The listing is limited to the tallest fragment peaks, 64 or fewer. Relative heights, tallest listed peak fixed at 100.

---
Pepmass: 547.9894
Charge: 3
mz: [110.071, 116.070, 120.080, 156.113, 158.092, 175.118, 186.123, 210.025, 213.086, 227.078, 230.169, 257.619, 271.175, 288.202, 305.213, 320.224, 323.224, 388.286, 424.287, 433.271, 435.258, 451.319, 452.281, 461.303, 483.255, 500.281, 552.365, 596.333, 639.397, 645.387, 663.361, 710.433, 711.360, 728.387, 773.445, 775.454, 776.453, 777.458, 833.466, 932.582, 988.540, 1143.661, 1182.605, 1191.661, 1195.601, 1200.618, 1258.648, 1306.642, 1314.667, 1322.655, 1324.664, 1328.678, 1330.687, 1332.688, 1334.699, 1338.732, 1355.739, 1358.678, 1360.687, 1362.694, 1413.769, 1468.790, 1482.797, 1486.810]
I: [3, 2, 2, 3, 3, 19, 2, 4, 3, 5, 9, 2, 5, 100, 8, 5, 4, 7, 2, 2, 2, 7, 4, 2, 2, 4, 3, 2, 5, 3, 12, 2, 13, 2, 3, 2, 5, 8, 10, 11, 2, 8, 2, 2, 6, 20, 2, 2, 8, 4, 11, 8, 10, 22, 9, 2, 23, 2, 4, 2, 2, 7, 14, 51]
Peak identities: 451.319 y1, 552.365 y2, 639.397 y3, 710.433 y4, 433.271 b2, 663.361 b4, 833.466 b6, 305.213 whole tag
Candidates:
* [+304.2071]-AGTEIGVASTK[+304.2071] 90%
Modifications: a TMTpro tag on the N-terminus and a TMTpro tag on K11 | Calculated monoisotopic mass: 1640.9594 Da | Explained intensity: 9% | Backbone bonds with an ion: 7 of 10 | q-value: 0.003

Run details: The proteins had been digested by trypsin. Instrument: Orbitrap Exploris 480. Note that fragments of known charge are reported as if singly charged.